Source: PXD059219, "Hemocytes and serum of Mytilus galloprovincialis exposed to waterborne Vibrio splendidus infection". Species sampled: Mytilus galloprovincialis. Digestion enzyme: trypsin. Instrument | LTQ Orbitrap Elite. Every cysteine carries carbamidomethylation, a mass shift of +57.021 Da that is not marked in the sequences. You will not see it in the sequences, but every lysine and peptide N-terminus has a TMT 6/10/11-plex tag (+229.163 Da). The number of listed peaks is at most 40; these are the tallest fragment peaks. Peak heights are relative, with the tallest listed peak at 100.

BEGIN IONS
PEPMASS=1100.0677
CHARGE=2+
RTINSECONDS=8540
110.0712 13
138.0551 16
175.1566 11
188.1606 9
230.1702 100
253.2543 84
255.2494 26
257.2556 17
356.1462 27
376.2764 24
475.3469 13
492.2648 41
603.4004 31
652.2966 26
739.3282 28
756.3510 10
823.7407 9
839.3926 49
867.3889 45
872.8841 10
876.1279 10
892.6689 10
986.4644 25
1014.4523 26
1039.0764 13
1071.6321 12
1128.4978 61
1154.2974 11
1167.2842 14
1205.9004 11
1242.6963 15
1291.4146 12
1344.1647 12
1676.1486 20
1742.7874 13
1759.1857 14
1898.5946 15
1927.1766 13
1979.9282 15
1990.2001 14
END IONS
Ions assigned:
cleaved tag 230.1702
internal PEE 356.1462
y1 376.2764
y2 475.3469
b2 492.2648
y3 603.4004
b3 652.2966
b4 739.3282
a5 839.3926
b5 867.3889
a6 986.4644
b6 1014.4523
y7 1071.6321
b7 1128.4978
Top hit: FDCSQFNPEEIQVK
Probability correct: 99%
Elemental formula: C92[13C]8H153N21[15N]2O30S; Cleavages seen: 9 of 13; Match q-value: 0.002; Observed mass: 2198.121 Da